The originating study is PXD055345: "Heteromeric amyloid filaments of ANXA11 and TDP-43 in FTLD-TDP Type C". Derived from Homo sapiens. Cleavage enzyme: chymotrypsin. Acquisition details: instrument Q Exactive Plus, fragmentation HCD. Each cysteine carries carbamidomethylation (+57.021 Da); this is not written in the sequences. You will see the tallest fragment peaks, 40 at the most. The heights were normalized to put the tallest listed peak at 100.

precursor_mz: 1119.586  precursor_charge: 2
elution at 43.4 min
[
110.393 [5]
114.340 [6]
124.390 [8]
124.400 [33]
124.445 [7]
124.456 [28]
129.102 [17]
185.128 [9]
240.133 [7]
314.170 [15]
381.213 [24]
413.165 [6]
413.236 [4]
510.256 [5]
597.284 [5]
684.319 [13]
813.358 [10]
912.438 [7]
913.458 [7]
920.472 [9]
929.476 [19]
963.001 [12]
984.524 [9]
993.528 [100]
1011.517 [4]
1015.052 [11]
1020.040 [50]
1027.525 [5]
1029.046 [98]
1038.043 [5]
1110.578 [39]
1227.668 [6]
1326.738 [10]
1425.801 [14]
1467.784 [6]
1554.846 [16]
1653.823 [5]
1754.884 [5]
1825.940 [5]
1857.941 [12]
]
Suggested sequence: LAEVATGEKRATVVESSEKAY
Conf.: confident, 99%
Other possibilities: none found
Share of listed intensity explained: 79%
Bonds covered: 15 of 20
Protein: 14-3-3 protein gamma (YWHAG, P61981)
Protein's organism: Homo sapiens
Measured neutral mass: 2237.157 Da
Order not fixed by the main ion series: L1-A2, G7-E8, K9-T12
Peaks accounted for:
ion	m/z
b2	185.128
b3	314.170
y3	381.213
b4	413.236
y4	510.256
y5	597.284
y6	684.319
y7	813.358
y8	912.438
y17++	913.458
b18-H2O++	920.472
b18++	929.476
y18++	963.001
b19-H2O++	984.524
b19++	993.528
b20-H2O++	1020.040
y19++	1027.525
b20++	1029.046
prec-H2O++	1110.578
b12	1227.668
b13	1326.738
b14	1425.801
y13	1467.784
b15	1554.846
y15	1653.823
y16	1754.884
y17	1825.940
b18	1857.941